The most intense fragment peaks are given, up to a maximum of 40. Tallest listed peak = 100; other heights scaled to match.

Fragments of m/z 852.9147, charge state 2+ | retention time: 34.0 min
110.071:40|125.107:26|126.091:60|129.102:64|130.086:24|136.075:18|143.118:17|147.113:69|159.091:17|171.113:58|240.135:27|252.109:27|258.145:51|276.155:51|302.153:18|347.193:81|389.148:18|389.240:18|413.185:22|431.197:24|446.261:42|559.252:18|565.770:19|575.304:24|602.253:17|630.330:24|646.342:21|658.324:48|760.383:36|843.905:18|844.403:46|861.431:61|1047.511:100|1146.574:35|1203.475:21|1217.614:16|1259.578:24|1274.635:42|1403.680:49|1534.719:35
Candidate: (+42.01)-KMEGAVWTNAEVAEK
Conf.: 0.90
PTMs: acetylation on the N-terminus
Elemental formula: C74H117N19O25S
Share of listed intensity explained: 82%
Bond coverage: 14 of 14
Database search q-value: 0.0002
Residues whose order the peaks leave open: none
Fragment ions:
110.071:40 unknown|125.107:26 unknown|126.091:60 unknown|129.102:64 y1-H2O|130.086:24 y1-NH3|136.075:18 unknown|143.118:17 a1|147.113:69 y1|159.091:17 immonium W|171.113:58 b1|240.135:27 unknown|252.109:27 unknown|258.145:51 y2-H2O|276.155:51 y2|302.153:18 b2|347.193:81 y3|389.148:18 int MEGA|389.240:18 unknown|413.185:22 b3-H2O|431.197:24 b3|446.261:42 y4|559.252:18 b5|565.770:19 b10++|575.304:24 y5|602.253:17 unknown|630.330:24 a6|646.342:21 y6|658.324:48 b6|760.383:36 y7|843.905:18 prec-H2O++|844.403:46 b7|861.431:61 y8|1047.511:100 y9|1146.574:35 y10|1203.475:21 unknown|1217.614:16 y11|1259.578:24 b11|1274.635:42 y12|1403.680:49 y13|1534.719:35 y14

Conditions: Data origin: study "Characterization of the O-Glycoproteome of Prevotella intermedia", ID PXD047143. The sample comes from Prevotella intermedia ATCC 25611 = DSM 20706. The sample: strain: ATCC 25611. Protein digestion was performed with trypsin. The mass spectrometer was Orbitrap Fusion Lumos.